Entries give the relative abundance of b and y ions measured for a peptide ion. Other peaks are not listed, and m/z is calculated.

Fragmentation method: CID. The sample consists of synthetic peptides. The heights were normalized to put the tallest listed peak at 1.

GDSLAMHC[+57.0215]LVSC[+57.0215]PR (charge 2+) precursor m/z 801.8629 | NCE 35
	1430.670:0.005 (y12)
	1428.607:0.013 (b13)
	1343.638:0.007 (y11)
	1331.554:0.063 (b12)
	1230.554:0.140 (y10)
	1171.523:0.087 (b11)
	1159.517:0.293 (y9)
	1084.491:0.241 (b10)
	1028.476:0.536 (y8)
	985.423:0.115 (b9)
	891.418:0.509 (y7)
	872.339:0.130 (b8)
	773.352:0.087 (y13²⁺)
	731.387:0.220 (y6)
	715.839:1.000 (y12²⁺)
	714.807:0.037 (b13²⁺)
	712.308:0.250 (b7)
	672.323:0.104 (y11²⁺)
	666.281:0.027 (b12²⁺)
	618.303:0.348 (y5)
	615.781:0.143 (y10²⁺)
	586.265:0.018 (b11²⁺)
	580.262:0.241 (y9²⁺)
	575.249:0.030 (b6)
	519.234:0.327 (y4)
	514.742:0.179 (y8²⁺)
	493.215:0.055 (b9²⁺)
	446.212:0.019 (y7²⁺)
	444.209:0.028 (b5)
	436.673:0.015 (b8²⁺)
	432.202:0.093 (y3)
	373.172:0.040 (b4)
	272.172:0.077 (y2)
	260.088:0.029 (b3)

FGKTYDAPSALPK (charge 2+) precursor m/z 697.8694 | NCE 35
	1248.626:0.026 (b12)
	1247.663:0.007 (y12)
	1190.642:0.008 (y11)
	1151.573:0.761 (b11)
	1062.547:1.000 (y10)
	1038.489:0.105 (b10)
	967.452:0.020 (b9)
	961.499:0.795 (y9)
	880.420:0.019 (b8)
	798.436:0.557 (y8)
	783.367:0.266 (b7)
	712.330:0.455 (b6)
	683.409:0.977 (y7)
	624.817:0.125 (b12²⁺)
	624.335:0.117 (y12²⁺)
	612.372:0.486 (y6)
	597.303:0.240 (b5)
	595.824:0.583 (y11²⁺)
	576.290:0.020 (b11²⁺)
	519.748:0.019 (b10²⁺)
	515.319:0.032 (y5)
	484.230:0.008 (b9²⁺)
	481.253:0.004 (y9²⁺)
	434.240:0.320 (b4)
	428.287:0.024 (y4)
	392.187:0.003 (b7²⁺)
	357.250:0.070 (y3)
	356.669:0.003 (b6²⁺)
	342.208:0.004 (y7²⁺)
	333.192:0.255 (b3)
	306.689:0.002 (y6²⁺)
	244.166:0.309 (y2)
	205.097:0.002 (b2)

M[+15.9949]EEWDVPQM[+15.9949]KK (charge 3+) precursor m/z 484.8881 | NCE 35
	1031.414:0.001 (b8)
	861.450:0.002 (y7)
	806.303:0.028 (b6)
	746.423:0.008 (y6)
	707.234:0.302 (b5)
	653.776:0.091 (b10²⁺)
	653.311:0.091 (y10²⁺)
	647.354:0.135 (y5)
	592.207:0.013 (b4)
	588.790:0.244 (y9²⁺)
	550.302:0.010 (y4)
	524.268:0.121 (y8²⁺)
	422.243:0.007 (y3)
	406.128:0.053 (b3)
	373.715:1.000 (y6²⁺)
	324.181:0.254 (y5²⁺)
	277.085:0.041 (b2)
	275.208:0.003 (y2)
	211.625:0.001 (y3²⁺)
	147.113:0.004 (y1)

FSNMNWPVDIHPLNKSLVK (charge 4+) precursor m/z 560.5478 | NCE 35
	1091.462:0.001 (b9)
	1047.036:0.001 (b18²⁺)
	1046.554:0.001 (y18²⁺)
	1035.631:0.001 (y9)
	976.435:0.001 (b8)
	940.959:0.001 (b16²⁺)
	898.572:0.007 (y8)
	897.443:0.001 (b15²⁺)
	880.496:0.014 (y15²⁺)
	877.366:0.006 (b7)
	833.396:0.001 (b14²⁺)
	823.475:0.033 (y14²⁺)
	801.519:0.001 (y7)
	780.313:0.077 (b6)
	776.374:0.004 (b13²⁺)
	730.435:1.000 (y13²⁺)
	698.359:0.028 (b18³⁺)
	698.038:0.028 (y18³⁺)
	688.435:0.006 (y6)
	681.909:0.206 (y12²⁺)
	671.306:0.009 (b11²⁺)
	669.028:0.058 (y17³⁺)
	665.337:0.005 (b17³⁺)
	632.375:0.176 (y11²⁺)
	631.013:0.020 (y16³⁺)
	627.642:0.005 (b16³⁺)
	598.631:0.007 (b15³⁺)
	594.234:0.122 (b5)
	587.333:0.023 (y15³⁺)
	574.861:0.037 (y10²⁺)
	549.319:0.109 (y14³⁺)
	518.319:0.022 (y9²⁺)
	487.293:0.755 (y13³⁺)
	480.191:0.045 (b4)
	454.942:0.003 (y12³⁺)
	449.790:0.018 (y8²⁺)
	446.297:0.006 (y4)
	421.919:0.007 (y11³⁺)
	401.263:0.002 (y7²⁺)
	383.577:0.029 (y10³⁺)
	359.265:0.005 (y3)
	349.151:0.017 (b3)
	345.882:0.001 (y9³⁺)
	344.721:0.004 (y6²⁺)
	300.196:0.003 (y8³⁺)
	246.181:0.006 (y2)
	235.108:0.019 (b2)
	230.150:0.001 (y6³⁺)
	192.136:0.001 (y5³⁺)
	180.136:0.001 (y3²⁺)

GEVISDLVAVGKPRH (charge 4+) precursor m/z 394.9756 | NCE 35
	983.541:0.001 (b10)
	884.472:0.001 (b9)
	863.521:0.001 (y8)
	813.435:0.005 (b8)
	764.453:0.001 (y7)
	714.367:0.046 (b7)
	711.409:0.001 (b14²⁺)
	695.912:0.001 (y13²⁺)
	693.415:0.001 (y6)
	646.378:0.019 (y12²⁺)
	633.359:0.003 (b13²⁺)
	601.283:0.043 (b6)
	594.347:0.003 (y5)
	589.836:0.471 (y11²⁺)
	546.320:0.071 (y10²⁺)
	537.326:0.003 (y4)
	488.806:0.055 (y9²⁺)
	486.256:0.010 (b5)
	474.609:0.015 (b14³⁺)
	464.277:1.000 (y13³⁺)
	432.264:0.190 (y8²⁺)
	431.254:0.401 (y12³⁺)
	409.231:0.013 (y3)
	399.224:0.008 (b4)
	382.730:0.476 (y7²⁺)
	364.549:0.024 (y10³⁺)
	347.211:0.074 (y6²⁺)
	326.207:0.046 (y9³⁺)
	312.178:0.005 (y2)
	297.677:0.038 (y5²⁺)
	288.512:0.056 (y8³⁺)
	286.140:0.049 (b3)
	269.166:0.002 (y4²⁺)
	255.489:0.029 (y7³⁺)
	231.810:0.003 (y6³⁺)
	205.119:0.001 (y3²⁺)
	187.071:0.112 (b2)
	179.780:0.001 (y4³⁺)
	156.077:0.021 (y1)
	137.082:0.001 (y3³⁺)

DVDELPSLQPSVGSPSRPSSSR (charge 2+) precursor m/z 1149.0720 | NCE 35
	1968.015:0.001 (y19)
	1948.961:0.001 (b19)
	1838.972:0.002 (y18)
	1764.876:0.040 (b17)
	1725.888:0.010 (y17)
	1541.803:0.001 (y15)
	1521.743:0.002 (b15)
	1428.719:0.015 (y14)
	1424.690:0.004 (b14)
	1300.660:0.060 (y13)
	1280.637:0.003 (b12)
	1203.608:0.008 (y12)
	1181.568:0.004 (b11)
	1116.576:0.052 (y11)
	1094.536:0.024 (b10)
	1091.559:1.000 (y21²⁺)
	1062.016:0.007 (b21²⁺)
	1042.024:0.054 (y20²⁺)
	1018.500:0.017 (b20²⁺)
	1017.507:0.037 (y10)
	997.484:0.020 (b9)
	960.486:0.059 (y9)
	931.468:0.010 (b18²⁺)
	919.990:0.542 (y18²⁺)
	882.942:0.008 (b17²⁺)
	873.454:0.025 (y8)
	869.425:0.018 (b8)
	863.448:0.201 (y17²⁺)
	776.401:0.009 (y7)
	771.405:0.032 (y15²⁺)
	756.341:0.019 (b7)
	714.863:0.019 (y14²⁺)
	689.369:0.008 (y6)
	669.309:0.013 (b6)
	650.834:0.053 (y13²⁺)
	602.307:0.004 (y12²⁺)
	572.256:0.011 (b5)
	533.268:0.100 (y5)
	459.172:0.021 (b4)
	436.215:0.003 (y4)
	349.183:0.014 (y3)
	330.130:0.003 (b3)